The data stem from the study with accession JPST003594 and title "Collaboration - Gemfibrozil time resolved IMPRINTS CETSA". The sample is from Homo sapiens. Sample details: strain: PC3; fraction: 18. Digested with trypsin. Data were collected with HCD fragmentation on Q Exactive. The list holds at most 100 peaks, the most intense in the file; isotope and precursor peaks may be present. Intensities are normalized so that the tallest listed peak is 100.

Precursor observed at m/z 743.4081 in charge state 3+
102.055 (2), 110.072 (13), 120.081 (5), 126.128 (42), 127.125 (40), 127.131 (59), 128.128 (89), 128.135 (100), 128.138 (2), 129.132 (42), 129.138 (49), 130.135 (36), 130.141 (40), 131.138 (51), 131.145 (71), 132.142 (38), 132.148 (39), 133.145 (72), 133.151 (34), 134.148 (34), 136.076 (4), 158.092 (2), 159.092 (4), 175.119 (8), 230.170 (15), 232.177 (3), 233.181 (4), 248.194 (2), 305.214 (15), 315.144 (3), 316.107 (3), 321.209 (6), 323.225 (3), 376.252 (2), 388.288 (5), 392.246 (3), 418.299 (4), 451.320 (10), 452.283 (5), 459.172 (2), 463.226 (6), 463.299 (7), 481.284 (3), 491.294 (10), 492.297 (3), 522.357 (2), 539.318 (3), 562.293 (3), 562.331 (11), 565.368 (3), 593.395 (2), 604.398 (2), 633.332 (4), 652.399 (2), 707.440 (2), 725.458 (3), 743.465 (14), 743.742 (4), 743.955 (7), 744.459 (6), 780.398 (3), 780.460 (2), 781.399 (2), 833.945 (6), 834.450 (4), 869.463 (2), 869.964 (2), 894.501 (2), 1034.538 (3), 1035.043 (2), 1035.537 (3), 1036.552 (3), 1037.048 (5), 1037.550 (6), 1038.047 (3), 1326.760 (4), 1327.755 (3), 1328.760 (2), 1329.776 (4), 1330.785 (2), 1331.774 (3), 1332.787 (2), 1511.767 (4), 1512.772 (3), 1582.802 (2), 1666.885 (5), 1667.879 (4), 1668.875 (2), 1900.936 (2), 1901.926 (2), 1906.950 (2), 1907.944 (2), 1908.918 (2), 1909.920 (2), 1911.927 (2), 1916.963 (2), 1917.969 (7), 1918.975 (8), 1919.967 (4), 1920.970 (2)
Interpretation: [+304.2071]-WAPNENK[+304.2071]FAVGSGSR, probability 0.99
Formula: C87[13C]14H156N24[15N]4O28 | Calculated monoisotopic mass: 2227.1995 Da | Precursor error: +1.3 ppm | Intensity explained: 80% | Bonds covered: 7 of 14 | Organism: Homo sapiens | Neutral mass: 2227.202 Da | Order not shown by the fragments: P3-K7, G11-S14
Fragment assignments: 128.135 (reporter ion), 128.128 (reporter ion), 133.145 (reporter ion), 131.145 (reporter ion), 127.131 (reporter ion), 131.138 (reporter ion), 129.138 (reporter ion), 126.128 (reporter ion), 129.132 (reporter ion), 130.141 (reporter ion), 127.125 (reporter ion), 132.148 (reporter ion), 132.142 (reporter ion), 130.135 (reporter ion), 133.151 (reporter ion), 134.148 (reporter ion), 305.214 (cleaved tag), 562.331 (b2+), 491.294 (b1+), 175.119 (y1+), 463.299 (a1+), 463.226 (y5+), 833.945 (y13++), 120.081 (imm(F)), 1666.885 (y13+), 159.092 (imm(W)), 633.332 (y7+), 1667.879 (y13+ iso1), 834.450 (y13++ iso1), 780.398 (y8+), 492.297 (b1+ iso1), 562.293 (y6+), 869.964 (y14++ iso1), 128.138 (reporter ion), 158.092 (y1-NH3+), 869.463 (y14++), 781.399 (y8+ iso1), 102.055 (imm(E)), 1668.875 (y13+ iso2)